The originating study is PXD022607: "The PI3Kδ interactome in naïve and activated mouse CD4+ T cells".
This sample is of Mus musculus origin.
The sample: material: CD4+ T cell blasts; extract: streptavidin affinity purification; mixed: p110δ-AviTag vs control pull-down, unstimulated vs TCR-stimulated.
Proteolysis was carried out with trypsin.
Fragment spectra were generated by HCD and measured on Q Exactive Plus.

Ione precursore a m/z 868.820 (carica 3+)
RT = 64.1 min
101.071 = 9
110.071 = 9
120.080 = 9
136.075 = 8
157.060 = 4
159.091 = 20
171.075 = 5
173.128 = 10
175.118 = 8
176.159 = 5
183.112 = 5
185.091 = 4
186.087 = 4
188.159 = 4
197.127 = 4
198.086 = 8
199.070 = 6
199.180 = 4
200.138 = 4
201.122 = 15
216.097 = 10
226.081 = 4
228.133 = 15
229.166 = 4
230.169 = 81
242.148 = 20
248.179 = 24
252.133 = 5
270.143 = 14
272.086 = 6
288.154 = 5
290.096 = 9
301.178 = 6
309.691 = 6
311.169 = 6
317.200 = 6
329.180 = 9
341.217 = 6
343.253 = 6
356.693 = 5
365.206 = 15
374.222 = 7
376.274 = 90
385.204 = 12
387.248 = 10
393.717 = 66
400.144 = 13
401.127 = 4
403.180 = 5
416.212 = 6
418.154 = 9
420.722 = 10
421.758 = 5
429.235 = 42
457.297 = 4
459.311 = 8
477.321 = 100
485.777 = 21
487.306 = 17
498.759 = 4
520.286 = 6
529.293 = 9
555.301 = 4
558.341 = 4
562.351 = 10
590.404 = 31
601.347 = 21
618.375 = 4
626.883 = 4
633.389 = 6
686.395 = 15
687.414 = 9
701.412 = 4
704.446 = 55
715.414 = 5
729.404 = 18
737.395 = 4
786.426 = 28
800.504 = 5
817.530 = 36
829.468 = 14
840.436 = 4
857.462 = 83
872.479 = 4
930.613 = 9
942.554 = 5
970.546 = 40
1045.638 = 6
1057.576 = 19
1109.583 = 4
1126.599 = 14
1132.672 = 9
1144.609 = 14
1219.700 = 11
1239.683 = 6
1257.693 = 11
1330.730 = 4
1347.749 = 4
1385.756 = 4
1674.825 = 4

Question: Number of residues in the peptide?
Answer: 21 amino acid residues.

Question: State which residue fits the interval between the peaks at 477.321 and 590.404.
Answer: Spacing 113.083 -> leucine or isoleucine (L/I), residue mass 113.084.

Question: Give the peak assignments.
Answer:
mz,ion
376.274,y1 +K(tmt)
477.321,y2 +T
590.404,y3 +L
704.446,y4 +N
817.530,y5 +L
930.613,y6 +I
1045.638,y7 +D
1132.672,y8 +S
1219.700,y9 +S
1347.749,y10 +Q
317.200,b1 +(tmt)-S
374.222,b2 +G
487.306,b3 +L
601.347,b4 +N
729.404,b5 +Q
786.426,b6 +G
857.462,b7 +A
970.546,b8 +I
1057.576,b9 +S
1144.609,b10 +S
1257.693,b11 +L
1385.756,b12 +Q
1674.825,b15 +SSD
687.414,y4-NH3
800.504,y5-NH3
457.297,y6-NH3^2
1330.730,y10-NH3
840.436,b7-NH3
1126.599,b10-H2O
1239.683,b11-H2O
459.311,a3
701.412,a5
829.468,a7
942.554,a8
173.128,internal IS-CO
183.112,internal IS-H2O
186.087,internal QG
198.086,internal QS-H2O
200.138,internal LN-CO
201.122,internal IS
216.097,internal QS
228.133,internal LN
242.148,internal LQ
270.143,internal ISS-H2O
272.086,internal SSD-H2O
288.154,internal ISS
290.096,internal SSD
311.169,internal SLQ-H2O
329.180,internal SLQ
341.217,internal ILN
403.180,internal SSDI
416.212,internal SSLQ
418.154,internal QSSD
429.235,internal SDIL
101.071,imm Q
230.169,tag ion

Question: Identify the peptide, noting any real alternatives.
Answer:
#1 (tmt)-SGLNQGAISSLQSSDILNLTK(tmt)	confident, 99%

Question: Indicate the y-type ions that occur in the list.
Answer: y1, y2, y3, y4, y5, y6, y7, y8, y9 and y10.

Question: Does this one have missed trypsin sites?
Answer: None.

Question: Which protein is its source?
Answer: E3 ubiquitin-protein ligase HECTD1 (Hectd1, Q69ZR2), residues 1966 to 1986.

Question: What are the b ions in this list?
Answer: b1, b2, b3, b4, b5, b6, b7, b8, b9, b10, b11, b12 and b15.